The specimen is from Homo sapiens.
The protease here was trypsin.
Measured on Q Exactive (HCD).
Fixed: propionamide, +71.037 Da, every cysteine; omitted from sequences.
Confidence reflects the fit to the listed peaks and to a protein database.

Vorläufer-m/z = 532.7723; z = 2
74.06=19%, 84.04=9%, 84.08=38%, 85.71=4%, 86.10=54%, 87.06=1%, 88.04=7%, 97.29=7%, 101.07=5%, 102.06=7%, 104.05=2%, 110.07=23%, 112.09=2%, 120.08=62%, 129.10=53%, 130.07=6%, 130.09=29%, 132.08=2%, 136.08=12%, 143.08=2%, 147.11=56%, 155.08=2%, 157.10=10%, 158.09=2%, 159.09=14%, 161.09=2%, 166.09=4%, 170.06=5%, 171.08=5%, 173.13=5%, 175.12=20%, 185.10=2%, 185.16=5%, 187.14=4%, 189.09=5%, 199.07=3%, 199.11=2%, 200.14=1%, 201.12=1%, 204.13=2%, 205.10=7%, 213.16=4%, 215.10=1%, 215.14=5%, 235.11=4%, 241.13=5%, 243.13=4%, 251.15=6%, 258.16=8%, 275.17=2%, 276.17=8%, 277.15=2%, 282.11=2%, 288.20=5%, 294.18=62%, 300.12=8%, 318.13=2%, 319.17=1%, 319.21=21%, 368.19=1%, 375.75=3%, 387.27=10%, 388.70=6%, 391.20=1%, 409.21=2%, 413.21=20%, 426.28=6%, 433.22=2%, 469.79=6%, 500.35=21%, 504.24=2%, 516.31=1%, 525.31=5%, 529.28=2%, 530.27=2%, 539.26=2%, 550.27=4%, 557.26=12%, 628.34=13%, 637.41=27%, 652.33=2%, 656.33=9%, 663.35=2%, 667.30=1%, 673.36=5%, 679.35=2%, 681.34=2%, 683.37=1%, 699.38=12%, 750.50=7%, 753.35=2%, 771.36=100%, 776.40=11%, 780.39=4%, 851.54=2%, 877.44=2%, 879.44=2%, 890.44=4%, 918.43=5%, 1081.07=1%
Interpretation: (+27.99)-RLDGSVDFK
Reliability: 80%
Runners-up: something unlisted (20%)
Annotation:
- imm. K-NH3, 84.08
- imm. L/I, 86.10
- imm. D, 88.04
- imm. R-NH3, 112.09
- imm. F, 120.08
- y1-H2O, 129.10
- y1-NH3, 130.09
- y1, 147.11
- b1, 185.10
- int VD, 215.10
- y2-H2O, 276.17
- y2-NH3, 277.15
- y2, 294.18
- y3-H2O, 391.20
- y3, 409.21
- b3, 413.21
- b5-H2O, 539.26
- b5, 557.26
- a6, 628.34
- y6, 652.33
- b6, 656.33
- b7-H2O, 753.35
- b7, 771.36
- a8, 890.44
- b8, 918.43